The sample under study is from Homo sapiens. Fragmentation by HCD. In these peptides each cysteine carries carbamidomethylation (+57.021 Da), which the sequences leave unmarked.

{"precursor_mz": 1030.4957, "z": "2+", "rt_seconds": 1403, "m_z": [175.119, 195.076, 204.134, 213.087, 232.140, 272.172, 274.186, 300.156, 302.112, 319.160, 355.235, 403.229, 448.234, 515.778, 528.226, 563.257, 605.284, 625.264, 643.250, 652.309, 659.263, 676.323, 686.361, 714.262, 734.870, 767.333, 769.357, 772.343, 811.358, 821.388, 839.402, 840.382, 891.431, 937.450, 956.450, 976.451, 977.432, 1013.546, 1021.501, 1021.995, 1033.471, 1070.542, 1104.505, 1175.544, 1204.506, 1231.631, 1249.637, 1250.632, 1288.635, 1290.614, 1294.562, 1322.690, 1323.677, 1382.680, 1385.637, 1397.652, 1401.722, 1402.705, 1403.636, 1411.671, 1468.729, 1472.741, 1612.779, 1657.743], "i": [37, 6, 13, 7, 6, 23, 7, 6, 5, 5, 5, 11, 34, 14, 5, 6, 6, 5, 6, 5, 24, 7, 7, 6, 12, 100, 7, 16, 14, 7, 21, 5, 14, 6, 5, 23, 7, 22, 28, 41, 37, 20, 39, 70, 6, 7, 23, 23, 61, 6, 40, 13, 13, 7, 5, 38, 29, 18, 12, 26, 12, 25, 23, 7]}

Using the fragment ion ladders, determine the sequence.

With m/z 1030.4957 and charge 2+, the precursor has a neutral mass of 2058.977 Da.

y series, C-terminal end first, starting from the mass of water plus a proton (19.018):
y1 175.119: +156.101 = R
y2 274.186: +99.067 = V
y3 403.229: +129.043 = E
y5 605.284: +202.055 = a gap, perhaps D + S
y6 676.323: +71.039 = A
y7 839.402: +163.079 = Y
y8 976.451: +137.049 = H
y9 1033.471: +57.020 = G
y10 1104.505: +71.034 = A
y11 1175.544: +71.039 = A
y12 1288.635: +113.091 = L/I
y13 1401.722: +113.087 = L/I
y14 1472.741: +71.019 = A
Difference between MH+ and the last y ion: 587.24 = an unread stretch

b-ion series, N-terminus onward, starting at 1.007 (a proton):
b ion 659.263: +658.256 = an unread stretch
b ion 772.343: +113.080 = L/I
b ion 956.450: +184.107 = a gap, perhaps A + L/I
b ion 1657.743: +701.293 = an unread stretch
MH+ minus water minus the last b ion: 384.23 = an unread stretch

These singly charged ions give only part of the sequence: (587.24 Da)ALLAAGHYA(202.055 Da)EVR. Read L as L or I.

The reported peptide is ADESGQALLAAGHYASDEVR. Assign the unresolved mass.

Gap 587.24 -> ADESGQ (587.219)
Gap 202.055 -> SD (202.059)
Total: 2058.961 Da calculated, 2058.977 Da from the precursor.

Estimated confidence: probable, 90%
Explained peaks: y11 (1175.544), y12 (1288.635), precursor-NH3++ (1021.995), y10 (1104.505), y9 (1033.471), y1 (175.119), y13 (1401.722), precursor-H2O++ (1021.501), y14 (1472.741), b7 (659.263), y8 (976.451), y7 (839.402), b8 (772.343), y3 (403.229), y7-H2O (821.388), y2 (274.186), y6 (676.323), b17 (1657.743), y18++ (937.450), y5 (605.284), b10 (956.450)